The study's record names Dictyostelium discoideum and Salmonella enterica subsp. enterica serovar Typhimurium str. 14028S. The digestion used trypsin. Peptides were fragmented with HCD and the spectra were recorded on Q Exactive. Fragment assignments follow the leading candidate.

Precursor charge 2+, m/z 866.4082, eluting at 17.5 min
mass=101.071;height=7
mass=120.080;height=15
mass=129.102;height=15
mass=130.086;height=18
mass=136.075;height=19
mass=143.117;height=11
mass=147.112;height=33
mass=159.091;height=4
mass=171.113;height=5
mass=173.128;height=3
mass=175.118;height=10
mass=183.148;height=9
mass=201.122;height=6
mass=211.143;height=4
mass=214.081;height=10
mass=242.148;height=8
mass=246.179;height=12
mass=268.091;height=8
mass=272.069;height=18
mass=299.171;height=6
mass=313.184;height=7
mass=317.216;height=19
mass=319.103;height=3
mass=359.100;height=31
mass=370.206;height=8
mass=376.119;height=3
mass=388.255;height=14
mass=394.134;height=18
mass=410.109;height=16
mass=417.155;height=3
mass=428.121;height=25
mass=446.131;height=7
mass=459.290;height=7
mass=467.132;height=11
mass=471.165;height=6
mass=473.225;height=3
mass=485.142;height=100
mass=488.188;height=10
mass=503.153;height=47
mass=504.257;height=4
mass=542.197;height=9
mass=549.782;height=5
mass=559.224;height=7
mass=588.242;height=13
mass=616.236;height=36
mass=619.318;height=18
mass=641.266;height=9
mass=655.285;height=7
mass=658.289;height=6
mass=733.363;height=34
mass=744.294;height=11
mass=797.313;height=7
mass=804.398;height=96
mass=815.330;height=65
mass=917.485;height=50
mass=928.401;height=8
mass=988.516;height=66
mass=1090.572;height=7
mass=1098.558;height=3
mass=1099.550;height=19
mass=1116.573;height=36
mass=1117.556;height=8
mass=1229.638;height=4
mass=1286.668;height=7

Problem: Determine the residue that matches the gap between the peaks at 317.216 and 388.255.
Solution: It works out to 71.039, which fits alanine (A) (residue mass 71.037).

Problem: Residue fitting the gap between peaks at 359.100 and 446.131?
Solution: A gap of 87.031 fits serine (S), residue mass 87.032.

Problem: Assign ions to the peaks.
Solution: 147.112 (y1) | 246.179 (y2) | 317.216 (y3) | 388.255 (y4) | 459.290 (y5) | 619.318 (y6) | 733.363 (y7) | 804.398 (y8) | 917.485 (y9) | 988.516 (y10) | 1116.573 (y11) | 1286.668 (y13) | 272.069 (b2) | 359.100 (b3) | 446.131 (b4) | 503.153 (b5) | 616.236 (b6) | 744.294 (b7) | 815.330 (b8) | 129.102 (y1-H2O) | 130.086 (y1-NH3) | 1099.550 (y11-NH3) | 428.121 (b4-H2O) | 485.142 (b5-H2O) | 797.313 (b8-H2O) | 588.242 (a6) | 143.117 (GL-CO internal) | 171.113 (GL internal) | 242.148 (LQ internal) | 299.171 (GLQ internal) | 313.184 (LQA internal) | 370.206 (GLQA internal) | 417.155 (ANC[+57.0215]A internal) | 101.071 (imm(Q))

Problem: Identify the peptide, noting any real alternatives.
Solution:
#1 [-17.0265]-QC[+57.0215]SSGLQAIANC[+57.0215]AAAVK (confidence 99%)

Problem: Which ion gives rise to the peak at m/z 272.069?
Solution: The signal at m/z 272.069 corresponds to b2, namely the first 2 residues (QC), charge 1+.

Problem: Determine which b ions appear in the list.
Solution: b2, b3, b4, b5, b6, b7 and b8.

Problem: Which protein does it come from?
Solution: acetyl-CoA C-acyltransferase (DDB_G0274339, Q86IY4, Dictyostelium discoideum), residues 120 to 136.

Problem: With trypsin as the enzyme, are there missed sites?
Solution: Count: 0.